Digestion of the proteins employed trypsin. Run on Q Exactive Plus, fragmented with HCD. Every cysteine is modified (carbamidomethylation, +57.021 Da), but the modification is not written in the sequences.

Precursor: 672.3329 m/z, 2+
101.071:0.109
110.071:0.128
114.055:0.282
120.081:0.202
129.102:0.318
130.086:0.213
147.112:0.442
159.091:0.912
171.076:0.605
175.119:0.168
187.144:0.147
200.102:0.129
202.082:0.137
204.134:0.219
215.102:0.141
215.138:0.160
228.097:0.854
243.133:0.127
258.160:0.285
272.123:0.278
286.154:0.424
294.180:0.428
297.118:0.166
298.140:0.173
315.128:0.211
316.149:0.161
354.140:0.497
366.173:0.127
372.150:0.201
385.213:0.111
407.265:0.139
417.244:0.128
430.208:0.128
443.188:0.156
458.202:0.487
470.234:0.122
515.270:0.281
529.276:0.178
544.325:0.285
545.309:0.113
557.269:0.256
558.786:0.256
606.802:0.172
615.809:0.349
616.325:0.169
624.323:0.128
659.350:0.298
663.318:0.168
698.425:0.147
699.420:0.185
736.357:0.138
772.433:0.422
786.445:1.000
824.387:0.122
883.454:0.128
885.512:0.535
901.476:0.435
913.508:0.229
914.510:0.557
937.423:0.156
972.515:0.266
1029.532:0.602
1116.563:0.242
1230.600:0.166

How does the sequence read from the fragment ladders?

In neutral form, the 2+ precursor at m/z 672.3329 has a mass of 1342.651 Da.

y series, read from the C-terminus, beginning at water plus a proton (19.018):
y1 147.112: +128.094 = K
y2 294.180: +147.068 = F
y3 407.265: +113.085 = L/I
y4 544.325: +137.060 = H
y5 659.350: +115.025 = D
y6 772.433: +113.083 = L/I
y7 901.476: +129.043 = E
y8 972.515: +71.039 = A
y9 1029.532: +57.017 = G
y10 1116.563: +87.031 = S
y(n) 1230.600: +114.037 = a gap consistent with N, or G + G
The last y ion falls 113.06 short of MH+, which corresponds to A with the terminal +42.01

From the N-terminus, the b series, with one proton (1.007) as its origin:
b1 114.055: +113.048 = A with the terminal +42.01
b2 171.076: +57.021 = G
b3 228.097: +57.021 = G
b4 315.128: +87.031 = S
b5 372.150: +57.022 = G
b6 443.188: +71.038 = A

The matched sequence, [+42.0106]-AGGSGAEIDHIFK, has a theoretical mass of 1342.652 Da. The ladders do not distinguish L from I.

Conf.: very high
Fragment assignments: {"147.11": "y1", "294.18": "y2", "407.27": "y3", "544.33": "y4", "659.35": "y5", "772.43": "y6", "901.48": "y7", "972.52": "y8", "1029.53": "y9", "515.27": "y9(2+)", "1116.56": "y10", "558.79": "y10(2+)", "1230.60": "y12", "615.81": "y12(2+)", "114.06": "b1", "171.08": "b2", "228.10": "b3", "315.13": "b4", "372.15": "b5", "443.19": "b6", "129.10": "y1-18", "130.09": "y1-17", "606.80": "y12-18(2+)", "297.12": "b4-18", "354.14": "b5-18", "200.10": "a3", "202.08": "GGS internal", "215.14": "EI-28 internal", "243.13": "EI internal", "366.17": "IDH internal", "110.07": "Imm-H", "120.08": "Imm-F"}
Further peaks fit a co-eluting peptide: GDVWVIGAQNVGK (2+, m/z 671.86): y2 204.13, b3 272.12, y4 417.24, b4 458.20, b5 557.27, y8 786.45, y9 885.51